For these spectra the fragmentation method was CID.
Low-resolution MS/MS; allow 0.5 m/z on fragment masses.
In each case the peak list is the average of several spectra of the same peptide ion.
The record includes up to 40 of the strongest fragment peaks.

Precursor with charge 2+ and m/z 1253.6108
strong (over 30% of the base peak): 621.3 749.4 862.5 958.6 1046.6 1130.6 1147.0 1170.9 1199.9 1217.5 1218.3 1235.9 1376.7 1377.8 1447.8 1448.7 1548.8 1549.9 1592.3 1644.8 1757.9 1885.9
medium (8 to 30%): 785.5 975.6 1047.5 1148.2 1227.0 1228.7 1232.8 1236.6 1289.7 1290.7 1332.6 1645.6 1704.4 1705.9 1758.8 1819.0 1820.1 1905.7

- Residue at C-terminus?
  R, that is, arginine.

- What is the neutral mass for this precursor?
  2505.207 Da, calculated as (m/z − 1.00728) × 2.

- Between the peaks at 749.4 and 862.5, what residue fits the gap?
  The interval measures 113.1 and matches leucine or isoleucine (L/I), residue mass 113.1.

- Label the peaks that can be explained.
  621.3 = y5, 749.4 = y6 +Q, 862.5 = y7 +L, 975.6 = y8 +I, 1046.6 = y9 +A, 1232.8 = y11 +GE, 1289.7 = y12 +G, 1376.7 = y13 +S, 1447.8 = y14 +A, 1548.8 = y15 +T, 1819.0 = y19, 1130.6 = b12, 1217.5 = b13 +S, 1644.8 = b18, 1757.9 = b19 +L, 1885.9 = b20 +Q, 958.6 = b10 or y8-17, 1047.5 = y9 isotope, 1290.7 = y12 isotope, 1377.8 = y13 isotope, 1448.7 = y14 isotope, 1549.9 = y15 isotope, 1758.8 = b19 isotope, 1820.1 = y19 isotope

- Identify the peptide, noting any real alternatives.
  HFMNASGGGVTASGGEAILQAEFVR
Reliability: 99%
Alternatives: none

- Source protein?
  Pyruvate formate-lyase 1-activating enzyme (pflA, P0A9N4), residues 65 to 89.

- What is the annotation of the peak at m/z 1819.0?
  The peak at m/z 1819.0 is assigned to y19, which represents the last 19 residues (GGGVTASGGEAILQAEFVR), charge 1+.

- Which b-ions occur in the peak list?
  b12, b13, b18, b19 and b20.

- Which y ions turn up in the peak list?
  y5, y6, y7, y8, y9, y11, y12, y13, y14, y15 and y19.